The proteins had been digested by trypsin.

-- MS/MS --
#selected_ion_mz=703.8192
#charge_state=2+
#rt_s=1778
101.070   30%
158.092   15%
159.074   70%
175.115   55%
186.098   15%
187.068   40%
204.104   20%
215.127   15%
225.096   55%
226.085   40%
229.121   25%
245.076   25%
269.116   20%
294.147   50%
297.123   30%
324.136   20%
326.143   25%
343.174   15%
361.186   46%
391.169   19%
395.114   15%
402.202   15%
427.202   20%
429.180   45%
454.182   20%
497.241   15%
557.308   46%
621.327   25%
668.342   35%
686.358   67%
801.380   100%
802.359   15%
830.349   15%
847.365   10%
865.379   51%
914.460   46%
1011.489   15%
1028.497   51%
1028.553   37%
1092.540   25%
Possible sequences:
  DAQNIDELM[+15.9949]GER	0.99
Theoretical neutral mass: 1405.6144 Da; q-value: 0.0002
Matched peaks:
101.070 Imm-Q
158.092 y1-NH3
159.074 a2
175.115 y1
187.068 b2
297.123 b3-H2O
343.174 y3-H2O
361.186 y3
429.180 b4
557.308 y5-CH4SO
621.327 y5
686.358 y6-CH4SO
801.380 y7-CH4SO
847.365 y7-H2O
865.379 y7
914.460 y8-CH4SO
1028.497 y9-CH4SO
1092.540 y9